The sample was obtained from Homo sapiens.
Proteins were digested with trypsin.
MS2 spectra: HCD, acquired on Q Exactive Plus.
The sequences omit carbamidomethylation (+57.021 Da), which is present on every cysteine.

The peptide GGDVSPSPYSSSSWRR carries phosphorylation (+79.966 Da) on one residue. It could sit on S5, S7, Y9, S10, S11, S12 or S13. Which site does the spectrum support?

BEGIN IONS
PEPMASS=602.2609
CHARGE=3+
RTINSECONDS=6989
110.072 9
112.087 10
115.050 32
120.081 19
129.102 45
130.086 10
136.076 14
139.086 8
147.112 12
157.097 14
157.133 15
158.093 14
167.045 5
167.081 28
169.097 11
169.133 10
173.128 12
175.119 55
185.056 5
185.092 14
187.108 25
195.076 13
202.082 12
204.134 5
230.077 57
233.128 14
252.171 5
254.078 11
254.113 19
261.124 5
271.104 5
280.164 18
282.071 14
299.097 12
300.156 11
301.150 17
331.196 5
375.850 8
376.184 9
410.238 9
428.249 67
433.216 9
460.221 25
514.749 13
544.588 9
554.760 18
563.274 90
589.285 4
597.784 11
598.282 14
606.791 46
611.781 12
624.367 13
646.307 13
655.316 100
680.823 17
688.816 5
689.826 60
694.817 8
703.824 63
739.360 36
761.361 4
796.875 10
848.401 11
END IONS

The assignment to S5 agrees with y10++ at 606.791 and y11++ at 655.316, while the assignment to S7 does not. The assignment to S5 agrees with y9++ at 563.274, y10++ at 606.791 and y11++ at 655.316, while the assignment to Y9 does not. Checked against y9++ at 563.274, y10++ at 606.791 and y11++ at 655.316: S5 fits, no fit for S10. The position is S5, as in GGDVS[Phospho]PSPYSSSSWRR.

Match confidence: 95%
Interpreted peaks: 112.087 Imm-R-NH3, 115.050 b2, 136.076 Imm-Y, 157.097 internal-PS-CO, 158.093 y1-NH3, 167.081 internal-PS-H2O, 175.119 y1, 185.092 internal-PS, 202.082 a3, 230.077 b3, 233.128 internal-PY-CO, 261.124 internal-PY, 433.216 y7++, 514.749 y8++, 554.760 y9-NH3++, 563.274 y9++, 597.784 y10-H2O++, 598.282 y10-NH3++, 606.791 y10++, 646.307 y11-H2O++, 655.316 y11++, 689.826 y12-H3PO4++, 739.360 y13-H3PO4++, 761.361 y6-NH3, 796.875 y14-H3PO4++, 848.401 y7-NH3